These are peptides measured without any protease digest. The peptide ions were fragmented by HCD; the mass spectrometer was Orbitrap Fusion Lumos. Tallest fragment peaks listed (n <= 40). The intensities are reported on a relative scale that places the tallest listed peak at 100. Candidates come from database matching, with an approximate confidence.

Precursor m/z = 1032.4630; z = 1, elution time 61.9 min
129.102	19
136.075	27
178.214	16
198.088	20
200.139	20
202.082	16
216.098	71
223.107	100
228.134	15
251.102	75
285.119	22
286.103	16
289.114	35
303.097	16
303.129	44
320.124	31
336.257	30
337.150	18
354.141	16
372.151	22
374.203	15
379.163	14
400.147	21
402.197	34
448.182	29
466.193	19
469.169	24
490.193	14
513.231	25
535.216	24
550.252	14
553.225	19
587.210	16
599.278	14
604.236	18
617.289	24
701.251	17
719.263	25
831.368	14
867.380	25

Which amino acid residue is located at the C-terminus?
F (phenylalanine).

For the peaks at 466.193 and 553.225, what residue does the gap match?
The residue matching the gap of 87.032 is serine (S), residue mass 87.032.

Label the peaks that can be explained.
251.102 b_2 | 466.193 b_4 | 553.225 b_5 | 867.380 b_8 | 550.252 y_5-17 | 448.182 b_4-18 | 535.216 b_5-18 | 223.107 a_2 | 285.119 int. SQS-18 | 289.114 int. SSN | 303.129 int. SQS | 379.163 int. YSQ | 402.197 int. SSNL | 136.075 imm. Y

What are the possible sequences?
SYSQSSNLF
Confidence: 99%
Other candidates: none